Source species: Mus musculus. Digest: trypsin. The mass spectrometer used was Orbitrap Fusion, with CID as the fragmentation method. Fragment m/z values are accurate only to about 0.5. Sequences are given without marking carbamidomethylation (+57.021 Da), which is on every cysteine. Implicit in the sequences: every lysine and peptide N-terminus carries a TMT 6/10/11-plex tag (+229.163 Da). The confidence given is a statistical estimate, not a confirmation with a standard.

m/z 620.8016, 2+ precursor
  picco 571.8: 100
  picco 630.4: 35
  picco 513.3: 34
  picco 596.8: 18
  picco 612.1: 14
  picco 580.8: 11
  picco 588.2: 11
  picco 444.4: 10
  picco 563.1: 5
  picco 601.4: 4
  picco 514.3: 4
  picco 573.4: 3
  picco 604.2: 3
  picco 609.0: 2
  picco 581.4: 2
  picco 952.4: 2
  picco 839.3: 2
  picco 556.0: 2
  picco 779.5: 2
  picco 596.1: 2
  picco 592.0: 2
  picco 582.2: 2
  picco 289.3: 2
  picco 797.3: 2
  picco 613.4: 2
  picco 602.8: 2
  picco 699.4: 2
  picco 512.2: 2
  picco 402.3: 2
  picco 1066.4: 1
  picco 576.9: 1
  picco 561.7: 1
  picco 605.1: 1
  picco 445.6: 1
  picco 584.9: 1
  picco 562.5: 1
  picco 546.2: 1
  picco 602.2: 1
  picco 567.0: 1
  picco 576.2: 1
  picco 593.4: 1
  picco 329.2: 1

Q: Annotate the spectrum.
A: 630.4 y5; 444.4 b2 +VD; 839.3 b5 +S(ph)PM; 952.4 b6 +L; 699.4 y6-98; 779.5 y6-18; 513.3 b3-98; 571.8 precursor-98^2+; 612.1 precursor-18^2+; 445.6 b2 iso1; 514.3 b3-98 iso1

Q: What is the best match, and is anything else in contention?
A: VDS(ph)PMLNR
Estimated confidence: 0.99
Close rivals: none found